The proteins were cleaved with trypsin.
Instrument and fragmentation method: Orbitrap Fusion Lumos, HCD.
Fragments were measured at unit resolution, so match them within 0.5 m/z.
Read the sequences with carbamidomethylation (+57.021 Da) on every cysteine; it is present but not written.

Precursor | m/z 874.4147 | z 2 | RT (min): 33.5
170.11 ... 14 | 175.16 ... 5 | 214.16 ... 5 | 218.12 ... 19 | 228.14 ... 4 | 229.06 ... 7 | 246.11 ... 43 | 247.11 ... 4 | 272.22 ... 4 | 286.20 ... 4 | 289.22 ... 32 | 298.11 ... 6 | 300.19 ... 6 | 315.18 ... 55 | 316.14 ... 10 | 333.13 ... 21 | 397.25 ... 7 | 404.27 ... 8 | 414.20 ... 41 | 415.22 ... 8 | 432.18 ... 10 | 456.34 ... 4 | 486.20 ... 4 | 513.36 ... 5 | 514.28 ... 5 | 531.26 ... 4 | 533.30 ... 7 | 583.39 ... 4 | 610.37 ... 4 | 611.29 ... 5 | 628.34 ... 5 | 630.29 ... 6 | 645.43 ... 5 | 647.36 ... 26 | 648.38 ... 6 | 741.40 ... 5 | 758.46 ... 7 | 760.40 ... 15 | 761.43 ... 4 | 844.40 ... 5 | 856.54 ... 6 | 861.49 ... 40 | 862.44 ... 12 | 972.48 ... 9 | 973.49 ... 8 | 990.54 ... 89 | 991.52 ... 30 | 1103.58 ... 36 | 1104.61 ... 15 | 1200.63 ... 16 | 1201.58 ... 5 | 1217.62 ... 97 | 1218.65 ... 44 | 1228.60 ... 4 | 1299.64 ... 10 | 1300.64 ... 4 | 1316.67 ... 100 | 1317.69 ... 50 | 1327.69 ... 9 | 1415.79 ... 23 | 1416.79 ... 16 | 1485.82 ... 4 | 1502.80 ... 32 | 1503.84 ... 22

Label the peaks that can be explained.
y1 +R = 175.16, y2 +N = 289.22, y3 +D = 404.27, y4 +E = 533.30, y5 +N = 647.36, y6 +I = 760.40, y7 +T = 861.49, y8 +E = 990.54, y9 +I = 1103.58, y10 +N = 1217.62, y11 +V = 1316.67, y12 +V = 1415.79, y13 +S = 1502.80, b2 +NM = 246.11, b3 +S = 333.13, b4 +V = 432.18, b5 +V = 531.26, b6 +N = 645.43, b7 +I = 758.46, y2-NH3 = 272.22, y5-NH3 = 630.29, y7-NH3 = 844.40, y8-H2O = 972.48, y10-NH3 = 1200.63, y11-NH3 = 1299.64, y13-NH3 = 1485.82, b2-H2O = 228.14, b2-NH3 = 229.06, b3-H2O = 315.18, b4-H2O = 414.20, b5-H2O = 513.36, b6-NH3 = 628.34, b7-NH3 = 741.40, b12-NH3 = 1327.69, a2 = 218.12, y5 M+1 = 648.38, y6 M+1 = 761.43, y7 M+1 = 862.44, y8 M+1 = 991.52, y9 M+1 = 1104.61, y10-NH3 M+1 = 1201.58, y10 M+1 = 1218.65, y11-NH3 M+1 = 1300.64, y11 M+1 = 1317.69, y12 M+1 = 1416.79, y13 M+1 = 1503.84

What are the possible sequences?
NMSVVNIETINEDNR (99%)

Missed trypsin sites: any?
Missed cleavages: none.

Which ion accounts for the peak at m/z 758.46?
The peak at m/z 758.46 is b7: the first 7 residues (NMSVVNI), charge 1+.

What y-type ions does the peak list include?
y1, y2, y3, y4, y5, y6, y7, y8, y9, y10, y11, y12 and y13.

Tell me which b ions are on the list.
b2, b3, b4, b5, b6 and b7.